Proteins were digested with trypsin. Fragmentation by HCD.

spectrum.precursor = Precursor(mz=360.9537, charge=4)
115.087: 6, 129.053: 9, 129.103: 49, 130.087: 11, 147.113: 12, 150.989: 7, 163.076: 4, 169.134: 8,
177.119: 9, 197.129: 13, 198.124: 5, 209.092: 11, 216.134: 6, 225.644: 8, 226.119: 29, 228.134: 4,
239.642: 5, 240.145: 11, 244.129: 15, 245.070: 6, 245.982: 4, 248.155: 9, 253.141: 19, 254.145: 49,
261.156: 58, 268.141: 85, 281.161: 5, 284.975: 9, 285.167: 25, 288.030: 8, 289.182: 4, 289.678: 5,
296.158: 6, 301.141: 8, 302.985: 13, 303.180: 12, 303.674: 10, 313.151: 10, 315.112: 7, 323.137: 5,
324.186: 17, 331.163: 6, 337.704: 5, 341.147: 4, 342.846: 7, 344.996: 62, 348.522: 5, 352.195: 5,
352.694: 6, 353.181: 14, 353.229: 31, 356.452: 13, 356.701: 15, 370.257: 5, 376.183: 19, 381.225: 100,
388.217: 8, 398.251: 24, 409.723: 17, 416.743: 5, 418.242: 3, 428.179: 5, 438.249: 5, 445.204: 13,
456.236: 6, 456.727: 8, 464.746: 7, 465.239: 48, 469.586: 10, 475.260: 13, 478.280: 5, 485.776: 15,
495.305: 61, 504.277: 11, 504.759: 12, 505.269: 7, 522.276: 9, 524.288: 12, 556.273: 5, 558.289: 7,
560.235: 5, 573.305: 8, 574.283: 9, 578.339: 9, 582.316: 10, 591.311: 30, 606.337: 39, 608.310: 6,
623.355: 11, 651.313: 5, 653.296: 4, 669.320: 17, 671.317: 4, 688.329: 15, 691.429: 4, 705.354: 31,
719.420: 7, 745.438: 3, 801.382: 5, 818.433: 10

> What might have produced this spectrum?
#1 QRLPQLNSKDNK, very strong, 99%

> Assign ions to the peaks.
m/z 129.103: y1-H2O
m/z 130.087: y1-NH3
m/z 147.113: y1
m/z 198.124: internal-PQ-CO
m/z 216.134: internal-SK
m/z 226.119: internal-PQ
m/z 228.134: internal-LN
m/z 239.642: b4-NH3++
m/z 244.129: y2-NH3
m/z 248.155: b4++
m/z 261.156: y2
m/z 268.141: b2-NH3
m/z 285.167: b2
m/z 296.158: y5++
m/z 303.180: b5-H2O++
m/z 303.674: b5-NH3++
m/z 313.151: internal-SKD-H2O
m/z 331.163: internal-SKD
m/z 348.522: y9+++
m/z 353.181: y6++
m/z 356.452: prec-H2O++++
m/z 356.701: prec-NH3++++
m/z 370.257: a3
m/z 376.183: y3
m/z 381.225: b3-NH3
m/z 398.251: b3
m/z 409.723: y7++
m/z 416.743: b7-H2O++
m/z 438.249: y11+++
m/z 445.204: internal-NSKD
m/z 464.746: y8-H2O++
m/z 465.239: y8-NH3++
m/z 478.280: b4-NH3
m/z 495.305: b4
m/z 504.277: y4
m/z 522.276: y9++
m/z 573.305: y5-H2O
m/z 574.283: y5-NH3
m/z 582.316: b10-NH3++
m/z 591.311: y5
m/z 606.337: b5-NH3
m/z 688.329: y6-NH3
m/z 705.354: y6
m/z 719.420: b6-NH3
m/z 818.433: y7

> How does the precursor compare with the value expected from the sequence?
The m/z calculates to 360.9534, so the error is +0.8 ppm.